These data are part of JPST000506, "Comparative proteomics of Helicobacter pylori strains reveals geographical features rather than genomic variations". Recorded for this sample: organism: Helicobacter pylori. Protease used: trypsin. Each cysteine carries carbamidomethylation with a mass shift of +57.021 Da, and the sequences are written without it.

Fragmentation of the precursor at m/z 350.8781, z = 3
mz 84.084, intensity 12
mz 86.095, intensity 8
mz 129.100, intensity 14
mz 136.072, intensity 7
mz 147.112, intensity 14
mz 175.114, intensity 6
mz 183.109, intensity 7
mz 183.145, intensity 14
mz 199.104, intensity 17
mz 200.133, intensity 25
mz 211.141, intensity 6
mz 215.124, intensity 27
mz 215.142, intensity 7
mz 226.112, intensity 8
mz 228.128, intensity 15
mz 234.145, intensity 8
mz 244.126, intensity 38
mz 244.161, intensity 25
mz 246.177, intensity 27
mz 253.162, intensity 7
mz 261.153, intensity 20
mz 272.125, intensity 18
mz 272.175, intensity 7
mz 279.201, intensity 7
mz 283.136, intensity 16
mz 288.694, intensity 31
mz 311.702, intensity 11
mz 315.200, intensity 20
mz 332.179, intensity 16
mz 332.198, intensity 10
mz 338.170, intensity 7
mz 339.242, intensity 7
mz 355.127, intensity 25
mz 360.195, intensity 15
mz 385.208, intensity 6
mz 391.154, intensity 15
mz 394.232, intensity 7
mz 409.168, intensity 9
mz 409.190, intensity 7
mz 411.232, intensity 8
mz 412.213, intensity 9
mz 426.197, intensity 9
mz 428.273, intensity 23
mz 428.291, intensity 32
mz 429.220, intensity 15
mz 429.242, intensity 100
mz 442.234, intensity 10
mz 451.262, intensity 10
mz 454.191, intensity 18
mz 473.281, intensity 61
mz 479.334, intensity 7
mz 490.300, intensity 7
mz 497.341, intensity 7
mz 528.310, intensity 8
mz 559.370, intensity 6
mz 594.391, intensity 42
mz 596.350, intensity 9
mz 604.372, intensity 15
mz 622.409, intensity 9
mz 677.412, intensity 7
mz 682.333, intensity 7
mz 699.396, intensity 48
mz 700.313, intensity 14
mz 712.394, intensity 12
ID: PLKPSVPANK (confident)
Modifications: none
Mass error: -10.3 ppm
Cleavages seen: 7 of 9
Residues the ladder does not order: P1-L2, P4-S5
Labelled peaks:
147.112 y1 +K
261.153 y2 +N
332.198 y3 +A
429.242 y4 +P
215.124 y4^2
528.310 y5 +V
712.394 y7 +PS
211.141 b2 +PL
339.242 b3 +K
311.702 b6^2 +PSV
244.126 y2-NH3
411.232 y4-H2O
412.213 y4-NH3
253.162 b5-H2O^2
604.372 b6-H2O
183.145 a2
283.136 internal PAN
86.095 L/I immonium